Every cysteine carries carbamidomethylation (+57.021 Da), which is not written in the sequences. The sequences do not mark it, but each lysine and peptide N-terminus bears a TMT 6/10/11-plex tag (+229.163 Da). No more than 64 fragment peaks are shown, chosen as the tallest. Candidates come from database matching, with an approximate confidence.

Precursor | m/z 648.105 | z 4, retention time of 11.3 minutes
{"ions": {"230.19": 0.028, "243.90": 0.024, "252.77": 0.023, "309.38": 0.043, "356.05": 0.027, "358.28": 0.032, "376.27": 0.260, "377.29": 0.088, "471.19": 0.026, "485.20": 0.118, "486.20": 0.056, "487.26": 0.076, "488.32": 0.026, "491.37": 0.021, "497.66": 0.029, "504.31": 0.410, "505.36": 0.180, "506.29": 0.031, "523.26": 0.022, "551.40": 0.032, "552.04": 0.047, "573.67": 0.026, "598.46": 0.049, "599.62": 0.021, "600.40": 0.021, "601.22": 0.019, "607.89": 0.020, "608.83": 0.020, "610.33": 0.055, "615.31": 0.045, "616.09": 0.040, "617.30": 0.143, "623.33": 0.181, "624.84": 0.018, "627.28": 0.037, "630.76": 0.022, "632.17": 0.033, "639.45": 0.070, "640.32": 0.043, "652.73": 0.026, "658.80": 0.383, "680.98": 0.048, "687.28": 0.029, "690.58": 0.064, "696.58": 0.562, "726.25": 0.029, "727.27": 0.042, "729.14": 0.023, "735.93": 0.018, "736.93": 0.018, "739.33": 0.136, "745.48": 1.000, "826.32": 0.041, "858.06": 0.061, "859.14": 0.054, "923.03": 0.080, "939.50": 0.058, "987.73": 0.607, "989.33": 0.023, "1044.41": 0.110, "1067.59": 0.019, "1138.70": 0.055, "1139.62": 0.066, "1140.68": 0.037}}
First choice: GSLGSQGAKDEPEEELQK
Conf.: very high
Other contenders: none
PTMs: only the fixed ones; Chemical formula: C102[13C]12H188N25[15N]3O39; Bonds covered: 6 of 17; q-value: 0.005; Protein match: Treacle protein (TCOF1, Q13428); Residues: 1406-1423; Measured neutral mass: 2588.391 Da; Order not shown by the fragments: G1-S2, L3-K9, D10-E13
Annotation:
y2: 504.31
y1: 376.27
b9++: 623.33
y2 M+1: 505.36
y3: 617.30
y16+++: 739.33
y1 M+1: 377.29
b13++: 858.06
y1-H2O: 358.28

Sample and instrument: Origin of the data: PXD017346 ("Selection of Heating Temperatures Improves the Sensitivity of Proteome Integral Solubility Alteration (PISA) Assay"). The origin of the sample is Homo sapiens. The sample: material: cell line lysate. Digested with trypsin. Fragmentation was carried out by CID, with Orbitrap Fusion as the instrument. Low-resolution MS/MS; allow 0.5 m/z on fragment masses.